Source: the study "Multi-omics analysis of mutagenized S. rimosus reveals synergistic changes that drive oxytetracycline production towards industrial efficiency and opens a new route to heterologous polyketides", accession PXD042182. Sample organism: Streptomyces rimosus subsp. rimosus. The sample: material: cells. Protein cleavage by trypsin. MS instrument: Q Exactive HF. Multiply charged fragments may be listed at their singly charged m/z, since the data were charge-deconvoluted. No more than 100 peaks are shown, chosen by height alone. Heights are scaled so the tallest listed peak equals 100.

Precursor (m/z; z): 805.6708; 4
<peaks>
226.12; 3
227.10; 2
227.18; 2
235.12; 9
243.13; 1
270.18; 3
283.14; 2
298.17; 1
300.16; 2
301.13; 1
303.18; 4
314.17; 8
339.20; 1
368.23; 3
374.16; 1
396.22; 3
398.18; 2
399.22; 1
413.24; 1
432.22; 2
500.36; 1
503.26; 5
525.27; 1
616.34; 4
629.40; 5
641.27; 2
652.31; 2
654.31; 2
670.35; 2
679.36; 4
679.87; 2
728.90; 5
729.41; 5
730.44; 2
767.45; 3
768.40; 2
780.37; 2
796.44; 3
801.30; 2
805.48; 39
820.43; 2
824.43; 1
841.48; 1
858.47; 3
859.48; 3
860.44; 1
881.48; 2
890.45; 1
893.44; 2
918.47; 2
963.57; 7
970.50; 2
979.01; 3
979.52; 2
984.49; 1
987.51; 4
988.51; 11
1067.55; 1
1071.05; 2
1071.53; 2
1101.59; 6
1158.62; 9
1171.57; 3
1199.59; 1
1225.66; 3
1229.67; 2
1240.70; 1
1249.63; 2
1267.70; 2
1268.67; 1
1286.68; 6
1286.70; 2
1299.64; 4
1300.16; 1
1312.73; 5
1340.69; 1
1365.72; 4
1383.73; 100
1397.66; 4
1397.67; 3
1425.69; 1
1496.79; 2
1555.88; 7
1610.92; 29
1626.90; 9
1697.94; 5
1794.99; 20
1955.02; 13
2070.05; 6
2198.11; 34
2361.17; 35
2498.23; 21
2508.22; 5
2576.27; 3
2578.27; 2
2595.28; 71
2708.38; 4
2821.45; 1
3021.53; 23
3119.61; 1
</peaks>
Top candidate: VVAELLPHYGADC(+57.02)PAAVVAMASRPDELVLR (confidence 0.99)
Modified residues: carbamidomethylation on C13 | Elemental formula: C142H231N39O42S2 | Mass error: -1.2 ppm | Intensity explained: 48% | Bond coverage: 21 of 29 | Stretches of unproven order: M20-R23, P24-D25, L27-R30
Fragment matches:
* 227.18 = internal LL
* 235.12 = internal PH
* 243.13 = internal EL
* 270.18 = b3
* 300.16 = internal VAE
* 301.13 = internal HY
* 314.17 = internal AEL
* 339.20 = internal PAAV
* 398.18 = internal PHY
* 399.22 = b4
* 413.24 = internal VAEL
* 500.36 = y4
* 629.40 = y5
* 641.27 = internal PHYGAD
* 670.35 = y12-H2O(2+)
* 679.36 = y12(2+)
* 728.90 = y13(2+)
* 841.48 = y7
* 1071.05 = y20(2+)
* 1249.63 = y23(2+)
* 1268.67 = y11-H2O
* 1286.70 = y11
* 1340.69 = y12-NH3
* 1425.69 = b13
* 1555.88 = y14
* 1626.90 = y15
* 1697.94 = y16
* 1794.99 = y17
* 1955.02 = y18
* 2070.05 = y19
* 2198.11 = y21
* 2361.17 = y22
* 2498.23 = y23
* 2578.27 = y24-NH3
* 2595.28 = y24
* 2708.38 = y25
* 2821.45 = y26
* 3021.53 = y28